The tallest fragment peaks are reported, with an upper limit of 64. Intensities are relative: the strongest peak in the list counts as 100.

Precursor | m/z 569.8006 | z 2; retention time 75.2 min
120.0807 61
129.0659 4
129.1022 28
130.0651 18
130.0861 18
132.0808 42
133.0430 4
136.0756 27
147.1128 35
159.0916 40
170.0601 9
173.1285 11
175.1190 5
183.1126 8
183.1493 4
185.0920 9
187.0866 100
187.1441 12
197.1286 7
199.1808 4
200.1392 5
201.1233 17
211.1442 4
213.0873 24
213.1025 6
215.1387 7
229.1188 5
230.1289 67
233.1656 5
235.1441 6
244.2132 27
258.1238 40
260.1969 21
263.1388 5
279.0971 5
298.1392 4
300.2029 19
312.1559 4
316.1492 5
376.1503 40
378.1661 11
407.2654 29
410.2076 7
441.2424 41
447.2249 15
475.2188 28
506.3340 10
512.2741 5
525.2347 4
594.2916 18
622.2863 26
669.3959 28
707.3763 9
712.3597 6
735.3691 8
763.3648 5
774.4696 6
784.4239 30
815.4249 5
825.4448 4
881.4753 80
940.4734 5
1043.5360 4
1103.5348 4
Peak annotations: 147.1128 y1, 260.1969 y2, 407.2654 y3, 506.3340 y4, 669.3959 y5, 784.4239 y6, 881.4753 y7, 441.2424 y7 2+, 258.1238 b2, 129.1022 y1-H2O, 130.0861 y1-NH3, 230.1289 a2, 185.0920 internal-PD-CO, 213.0873 internal-PD, 235.1441 internal-YV-CO, 263.1388 internal-YV, 279.0971 internal-DY, 376.1503 internal-PDY, 378.1661 internal-DYV, 410.2076 internal-YVF, 475.2188 internal-PDYV, 525.2347 internal-DYVF, 622.2863 internal-PDYVF, 735.3691 internal-PDYVFL, 120.0807 immonium F, 136.0756 immonium Y, 159.0916 immonium W
Peptide call: AWPDYVFLK (0.99)
Modifications: none | Elemental formula: C58H79N11O13 | Theoretical neutral mass: 1137.5859 Da | Error: +0.7 ppm | Matched intensity: 63%

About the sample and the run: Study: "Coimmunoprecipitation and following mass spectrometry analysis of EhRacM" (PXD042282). This sample is of Entamoeba histolytica HM-1:IMSS origin. The sample: strain: HM-1:IMSS; material: trophozoites; genotype: empty vector (pEhEx-HA mock); treatment: DSP crosslinking; medium: BIS medium; extract: anti-HA co-immunoprecipitation eluate. The protein sample was treated with trypsin for digestion. These spectra were measured on Orbitrap Fusion Lumos.